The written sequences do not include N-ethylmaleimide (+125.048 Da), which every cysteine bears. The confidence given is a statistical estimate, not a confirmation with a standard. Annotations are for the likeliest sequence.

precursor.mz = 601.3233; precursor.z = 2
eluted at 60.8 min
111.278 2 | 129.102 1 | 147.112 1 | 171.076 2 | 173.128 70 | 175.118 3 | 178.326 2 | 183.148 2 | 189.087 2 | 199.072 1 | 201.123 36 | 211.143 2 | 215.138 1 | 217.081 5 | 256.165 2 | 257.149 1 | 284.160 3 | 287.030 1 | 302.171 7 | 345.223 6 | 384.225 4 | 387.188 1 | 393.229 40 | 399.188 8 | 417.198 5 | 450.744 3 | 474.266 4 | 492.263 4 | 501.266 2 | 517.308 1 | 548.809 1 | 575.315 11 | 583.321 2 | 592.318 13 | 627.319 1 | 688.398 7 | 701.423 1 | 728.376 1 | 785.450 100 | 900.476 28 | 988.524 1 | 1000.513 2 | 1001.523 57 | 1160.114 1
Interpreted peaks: y1 +R = 175.118, y3 +GI = 345.223, y4 +E = 474.266, y5 +T = 575.315, y6 +L = 688.398, y7 +P = 785.450, y7++ = 393.229, y8 +D = 900.476, y8++ = 450.744, y9 +T = 1001.523, y9++ = 501.266, b2 +SL = 201.123, b3 +T = 302.171, b4 +D = 417.198, b7 +PLT = 728.376, y7-H2O++ = 384.225, y9-H2O++ = 492.263, b3-H2O = 284.160, b4-H2O = 399.188, a2 = 173.128, p-H2O++ = 592.318, PL-CO internal = 183.148, TD-CO internal = 189.087, TD-H2O internal = 199.072, PL internal = 211.143, LT internal = 215.138, TD internal = 217.081
Peptide candidates:
1) SLTDPLTEGIR	almost certain
Mods: none; Intensity explained: 95%; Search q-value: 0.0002; Taxon: Rhodotorula toruloides; Precursor neutral mass: 1200.632 Da

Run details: Organisms in this study: Yarrowia lipolytica and Rhodotorula toruloides. Experimental condition: strain: IFO0880; material: cells; method: label-free data-dependent acquisition, Orbitrap Fusion Lumos. For digestion, trypsin was used. Fragmentation was done with HCD.